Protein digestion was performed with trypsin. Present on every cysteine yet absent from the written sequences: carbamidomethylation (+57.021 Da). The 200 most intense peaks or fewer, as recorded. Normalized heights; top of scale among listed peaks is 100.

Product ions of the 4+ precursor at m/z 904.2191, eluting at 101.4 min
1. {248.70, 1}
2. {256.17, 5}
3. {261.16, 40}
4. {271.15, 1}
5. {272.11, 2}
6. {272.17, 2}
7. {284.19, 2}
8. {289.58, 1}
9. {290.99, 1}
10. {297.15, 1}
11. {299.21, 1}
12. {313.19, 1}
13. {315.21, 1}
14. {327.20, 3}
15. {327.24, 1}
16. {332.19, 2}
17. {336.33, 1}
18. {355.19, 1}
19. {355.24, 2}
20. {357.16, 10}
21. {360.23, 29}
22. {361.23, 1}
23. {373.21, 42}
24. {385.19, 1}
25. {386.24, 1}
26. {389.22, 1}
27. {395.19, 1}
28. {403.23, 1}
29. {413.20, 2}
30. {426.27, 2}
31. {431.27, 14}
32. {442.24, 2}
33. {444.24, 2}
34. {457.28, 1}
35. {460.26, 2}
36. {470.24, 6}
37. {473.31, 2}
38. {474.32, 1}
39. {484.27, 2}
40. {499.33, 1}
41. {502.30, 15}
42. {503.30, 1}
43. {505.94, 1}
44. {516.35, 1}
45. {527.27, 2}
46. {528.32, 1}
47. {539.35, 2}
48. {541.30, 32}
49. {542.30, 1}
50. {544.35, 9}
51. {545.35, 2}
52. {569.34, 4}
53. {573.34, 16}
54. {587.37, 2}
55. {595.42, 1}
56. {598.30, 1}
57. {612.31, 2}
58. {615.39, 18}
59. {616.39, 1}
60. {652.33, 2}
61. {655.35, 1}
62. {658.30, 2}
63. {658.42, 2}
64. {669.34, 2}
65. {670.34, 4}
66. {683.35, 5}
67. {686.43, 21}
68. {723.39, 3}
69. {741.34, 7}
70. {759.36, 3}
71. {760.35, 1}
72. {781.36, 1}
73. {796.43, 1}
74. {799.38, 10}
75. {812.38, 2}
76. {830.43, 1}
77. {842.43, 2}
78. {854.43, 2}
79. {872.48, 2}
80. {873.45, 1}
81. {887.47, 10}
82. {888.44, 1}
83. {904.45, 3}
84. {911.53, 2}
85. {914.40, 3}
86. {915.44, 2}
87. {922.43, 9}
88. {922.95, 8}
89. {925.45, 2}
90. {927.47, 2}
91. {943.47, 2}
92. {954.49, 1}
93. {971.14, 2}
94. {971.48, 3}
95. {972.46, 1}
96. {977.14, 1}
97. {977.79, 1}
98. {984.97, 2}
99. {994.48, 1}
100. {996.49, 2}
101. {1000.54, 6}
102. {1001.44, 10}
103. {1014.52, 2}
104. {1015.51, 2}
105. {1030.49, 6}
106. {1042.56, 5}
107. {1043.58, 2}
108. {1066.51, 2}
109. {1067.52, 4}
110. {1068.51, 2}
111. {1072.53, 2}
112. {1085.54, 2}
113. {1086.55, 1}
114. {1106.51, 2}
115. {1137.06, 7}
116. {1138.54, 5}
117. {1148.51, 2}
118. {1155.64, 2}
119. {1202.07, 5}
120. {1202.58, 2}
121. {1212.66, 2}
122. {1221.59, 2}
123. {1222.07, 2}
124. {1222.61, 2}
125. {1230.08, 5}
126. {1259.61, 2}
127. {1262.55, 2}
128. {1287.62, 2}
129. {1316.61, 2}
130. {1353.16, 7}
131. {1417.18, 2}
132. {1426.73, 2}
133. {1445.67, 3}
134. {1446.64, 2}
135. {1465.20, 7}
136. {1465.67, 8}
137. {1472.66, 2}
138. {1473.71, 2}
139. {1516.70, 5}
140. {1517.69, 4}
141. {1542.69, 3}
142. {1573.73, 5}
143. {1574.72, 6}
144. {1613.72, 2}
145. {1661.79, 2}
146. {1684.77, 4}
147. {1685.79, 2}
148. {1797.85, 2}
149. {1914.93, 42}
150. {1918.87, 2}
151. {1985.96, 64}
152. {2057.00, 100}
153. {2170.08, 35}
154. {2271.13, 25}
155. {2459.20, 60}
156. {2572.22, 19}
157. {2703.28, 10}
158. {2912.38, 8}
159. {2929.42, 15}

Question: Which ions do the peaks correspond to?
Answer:
ion	m/z
int. LAA	256.17
b2	261.16
y5^2+	271.15
int. VLA	284.19
int. APQ	297.15
int. LAAA	327.20
y3-H2O	355.19
int. VLAA	355.24
int. PQM	357.16
b3	360.23
b3 isotope	361.23
y3	373.21
int. EPAP	395.19
int. FVLA	431.27
y4	444.24
int. PQML	470.24
b4	473.31
a5	516.35
int. PQMLG	527.27
y5	541.30
y5 isotope	542.30
b5	544.35
b6	615.39
b6 isotope	616.39
y6-H2O	652.33
int. PQMLGM	658.30
a7	658.42
y6	670.34
b7	686.43
y7-H2O	781.36
y7	799.38
b9	911.53
y8	914.40
y16^2+	922.43
y18-NH3^2+	984.97
y9	1001.44
b10	1042.56
y20^2+	1085.54
y10	1148.51
b11	1155.64
b12	1212.66
y23-NH3^2+	1221.59
y23^2+	1230.08
y11	1262.55
b14-H2O	1426.73
y14	1573.73
y17	1914.93
y18	1985.96
y19	2057.00
y20	2170.08
y21	2271.13
y23	2459.20
y25	2703.28

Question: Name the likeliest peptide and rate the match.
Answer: IFVLAAAPQMLGMTLAAANRPITNFSDEEPAPEK, 0.99